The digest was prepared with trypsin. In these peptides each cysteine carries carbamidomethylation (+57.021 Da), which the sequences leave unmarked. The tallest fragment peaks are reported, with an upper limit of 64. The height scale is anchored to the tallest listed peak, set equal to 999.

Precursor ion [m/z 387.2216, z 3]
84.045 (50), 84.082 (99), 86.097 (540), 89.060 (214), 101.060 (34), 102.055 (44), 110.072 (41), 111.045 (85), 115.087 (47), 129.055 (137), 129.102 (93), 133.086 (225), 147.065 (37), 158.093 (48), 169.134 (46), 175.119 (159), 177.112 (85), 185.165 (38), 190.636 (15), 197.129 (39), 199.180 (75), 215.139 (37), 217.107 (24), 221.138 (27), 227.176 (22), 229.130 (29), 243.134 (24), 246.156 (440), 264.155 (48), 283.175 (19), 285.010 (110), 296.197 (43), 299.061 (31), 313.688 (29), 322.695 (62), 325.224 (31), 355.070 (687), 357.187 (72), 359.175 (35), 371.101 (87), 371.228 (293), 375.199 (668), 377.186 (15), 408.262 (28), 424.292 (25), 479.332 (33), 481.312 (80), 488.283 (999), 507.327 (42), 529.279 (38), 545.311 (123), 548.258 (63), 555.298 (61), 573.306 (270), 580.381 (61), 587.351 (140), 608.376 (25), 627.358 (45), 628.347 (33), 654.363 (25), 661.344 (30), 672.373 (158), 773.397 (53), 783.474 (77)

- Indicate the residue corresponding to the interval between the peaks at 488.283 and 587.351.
  A gap of 99.068 fits valine (V), residue mass 99.068.

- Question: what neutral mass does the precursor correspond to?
  Mass (neutral) 1158.643 Da, computed as (m/z − 1.00728) × 3.

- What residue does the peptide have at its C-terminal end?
  R, arginine.

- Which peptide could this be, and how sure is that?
  M[Oxidation]TKPVVIEAR
Est. probability: 99%

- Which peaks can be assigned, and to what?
  m/z 84.05: imm(E-18)
m/z 84.08: imm(K-17)
m/z 86.10: imm(L/I)
m/z 102.06: imm(E)
m/z 158.09: y1-17
m/z 169.13: int. PV-28
m/z 175.12: y1
m/z 197.13: int. PV
m/z 215.14: int. IE-28
m/z 229.13: y2-17
m/z 243.13: int. IE
m/z 246.16: y2
m/z 296.20: int. PVV
m/z 325.22: int. KPV
m/z 357.19: y3-18
m/z 359.18: b3-18
m/z 375.20: y3
m/z 377.19: b3
m/z 424.29: int. KPVV
m/z 488.28: y4
m/z 545.31: a5
m/z 555.30: b5-18
m/z 573.31: b5
m/z 587.35: y5
m/z 608.38: b6-64
m/z 654.36: b6-18
m/z 672.37: b6
m/z 783.47: y7